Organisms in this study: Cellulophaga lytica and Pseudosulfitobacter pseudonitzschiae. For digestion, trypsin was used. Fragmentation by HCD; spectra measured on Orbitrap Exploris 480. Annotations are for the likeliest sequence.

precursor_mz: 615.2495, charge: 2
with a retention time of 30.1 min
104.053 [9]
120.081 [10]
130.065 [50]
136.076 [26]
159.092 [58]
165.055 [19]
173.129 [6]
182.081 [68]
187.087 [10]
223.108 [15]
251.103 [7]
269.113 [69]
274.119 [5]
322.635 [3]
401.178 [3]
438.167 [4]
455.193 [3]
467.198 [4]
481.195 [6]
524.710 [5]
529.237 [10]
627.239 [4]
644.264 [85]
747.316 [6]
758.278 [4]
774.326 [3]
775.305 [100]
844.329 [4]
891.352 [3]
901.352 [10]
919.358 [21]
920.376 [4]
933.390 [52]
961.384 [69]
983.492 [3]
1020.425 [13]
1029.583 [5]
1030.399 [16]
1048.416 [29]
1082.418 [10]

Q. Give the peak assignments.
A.
182.08 → y1
269.11 → y2
455.19 → y3
401.18 → b3
529.24 → b4
644.26 → b5
322.64 → b5++
775.31 → b6
961.38 → b7
481.20 → b7++
1048.42 → b8
524.71 → b8++
251.10 → y2-H2O
627.24 → b5-NH3
758.28 → b6-NH3
1030.40 → b8-H2O
933.39 → a7
1020.43 → a8
274.12 → internal WS
104.05 → imm. M
136.08 → imm. Y
159.09 → imm. W

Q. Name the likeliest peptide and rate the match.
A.
- DREQDMWSY, 0.99

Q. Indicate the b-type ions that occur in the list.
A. b3, b4, b5, b6, b7 and b8.